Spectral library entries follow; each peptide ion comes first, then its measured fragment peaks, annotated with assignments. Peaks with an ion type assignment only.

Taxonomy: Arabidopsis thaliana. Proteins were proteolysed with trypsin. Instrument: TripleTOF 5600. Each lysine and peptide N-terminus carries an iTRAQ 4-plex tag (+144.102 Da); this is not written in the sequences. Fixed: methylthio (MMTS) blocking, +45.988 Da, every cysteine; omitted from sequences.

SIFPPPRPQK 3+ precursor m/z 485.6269
• peak(204.144, 26.1) [a1]
• peak(232.138, 62.8) [b1]
• peak(291.219, 21.7) [y1]
• peak(345.223, 21.7) [b2]
• peak(401.264, 10.7) [y2-H2O]
• peak(402.241, 25.3) [y2-NH3]
• peak(419.267, 15.4) [y2]
• peak(425.265, 9.4) [y6-NH3++]
• peak(448.268, 11.8) [internal PPPR]
• peak(464.295, 30.6) [a3]
• peak(482.296, 69.5) [y7++]
• peak(492.291, 39.8) [b3]
• peak(516.334, 39.7) [y3]
• peak(555.829, 29.4) [y8++]
• peak(612.368, 9.4) [y9++]
• peak(655.409, 13.2) [y4-NH3]
• peak(752.463, 13.8) [y5-NH3]
• peak(769.481, 35.8) [y5]
• peak(849.497, 13.6) [y6-NH3]
• peak(866.531, 100.0) [y6]
• peak(946.561, 14.2) [y7-NH3]
• peak(963.588, 55.8) [y7]
• peak(1110.675, 8.8) [y8]
Confidence in the match: 99%